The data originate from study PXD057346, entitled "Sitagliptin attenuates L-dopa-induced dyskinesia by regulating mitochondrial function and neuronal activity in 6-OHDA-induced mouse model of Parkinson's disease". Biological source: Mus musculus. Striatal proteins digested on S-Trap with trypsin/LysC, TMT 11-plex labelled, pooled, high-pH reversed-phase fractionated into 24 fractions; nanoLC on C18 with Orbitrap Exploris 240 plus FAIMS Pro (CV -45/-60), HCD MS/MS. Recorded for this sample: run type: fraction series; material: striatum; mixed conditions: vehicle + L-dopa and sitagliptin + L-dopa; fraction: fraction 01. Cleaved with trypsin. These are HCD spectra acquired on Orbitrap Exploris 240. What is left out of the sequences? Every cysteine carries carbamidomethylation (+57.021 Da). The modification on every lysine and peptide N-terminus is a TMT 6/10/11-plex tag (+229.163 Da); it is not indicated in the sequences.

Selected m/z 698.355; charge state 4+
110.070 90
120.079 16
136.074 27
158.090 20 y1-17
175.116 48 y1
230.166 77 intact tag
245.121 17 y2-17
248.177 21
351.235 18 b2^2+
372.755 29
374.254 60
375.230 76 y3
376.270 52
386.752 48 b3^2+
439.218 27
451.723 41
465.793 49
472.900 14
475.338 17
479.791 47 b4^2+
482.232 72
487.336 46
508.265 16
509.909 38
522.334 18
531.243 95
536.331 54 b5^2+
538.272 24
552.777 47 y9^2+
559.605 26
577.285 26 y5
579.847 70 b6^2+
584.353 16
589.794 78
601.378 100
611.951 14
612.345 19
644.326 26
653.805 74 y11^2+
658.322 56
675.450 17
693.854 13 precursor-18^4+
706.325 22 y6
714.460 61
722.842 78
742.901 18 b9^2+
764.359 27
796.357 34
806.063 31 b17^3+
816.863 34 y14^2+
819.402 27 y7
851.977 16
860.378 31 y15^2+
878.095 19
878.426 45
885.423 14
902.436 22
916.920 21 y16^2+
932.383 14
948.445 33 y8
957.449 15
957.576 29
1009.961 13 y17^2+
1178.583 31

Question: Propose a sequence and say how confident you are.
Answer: KNAWLSPNDSDRELESDLSR, probability 99%

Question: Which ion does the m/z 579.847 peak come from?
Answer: m/z 579.847 is due to b6^2+, that is, the first 6 residues (KNAWLS), charge 2+.

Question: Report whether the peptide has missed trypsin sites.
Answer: Count: 2. Location: after K1 and R12.

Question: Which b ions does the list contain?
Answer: b2, b3, b4, b5, b6, b9 and b17.